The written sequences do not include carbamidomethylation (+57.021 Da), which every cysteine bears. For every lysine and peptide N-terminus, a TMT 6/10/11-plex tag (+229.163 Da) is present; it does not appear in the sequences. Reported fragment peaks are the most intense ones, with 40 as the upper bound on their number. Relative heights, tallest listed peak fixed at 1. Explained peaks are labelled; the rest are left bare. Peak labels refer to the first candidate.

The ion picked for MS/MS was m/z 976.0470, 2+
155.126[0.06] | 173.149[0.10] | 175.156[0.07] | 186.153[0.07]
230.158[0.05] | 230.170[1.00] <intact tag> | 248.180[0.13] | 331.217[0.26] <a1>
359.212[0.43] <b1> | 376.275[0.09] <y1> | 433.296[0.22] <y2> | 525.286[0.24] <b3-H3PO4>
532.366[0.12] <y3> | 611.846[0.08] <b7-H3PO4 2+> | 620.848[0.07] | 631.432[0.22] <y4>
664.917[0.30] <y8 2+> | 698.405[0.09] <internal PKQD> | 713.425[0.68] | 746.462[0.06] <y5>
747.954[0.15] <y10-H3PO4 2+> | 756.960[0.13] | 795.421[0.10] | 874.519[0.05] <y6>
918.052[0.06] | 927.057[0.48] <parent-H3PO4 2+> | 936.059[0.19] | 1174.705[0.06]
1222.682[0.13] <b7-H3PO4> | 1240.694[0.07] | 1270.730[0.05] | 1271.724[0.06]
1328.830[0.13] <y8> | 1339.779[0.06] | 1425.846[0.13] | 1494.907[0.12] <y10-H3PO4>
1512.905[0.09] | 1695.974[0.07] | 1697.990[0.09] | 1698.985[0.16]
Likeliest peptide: EPS(ph)PKQDVVGK
Posterior probability: 99%
Modifications: phosphorylation on S3; Monoisotopic mass: 1950.0796 Da; Matched intensity: 62%; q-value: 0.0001; Taxon: Homo sapiens; Measured neutral mass: 1950.079 Da

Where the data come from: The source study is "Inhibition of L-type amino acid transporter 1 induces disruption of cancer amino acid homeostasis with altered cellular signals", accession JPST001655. organism=Homo sapiens. Tryptic phosphopeptides enriched by Fe(III)-IMAC, TMT 10-plex labeled, mixed, high pH C18 fractionated; nano LC-MS/MS on Q Exactive, MS2-based TMT quantitation. Sample details: material: biliary tract cancer cells; strain: KKU-100; time: 15 min; extract: Fe(III)-IMAC phosphopeptide enrichment. Cleavage enzyme: trypsin. The mass spectrometer used for acquisition was Q Exactive.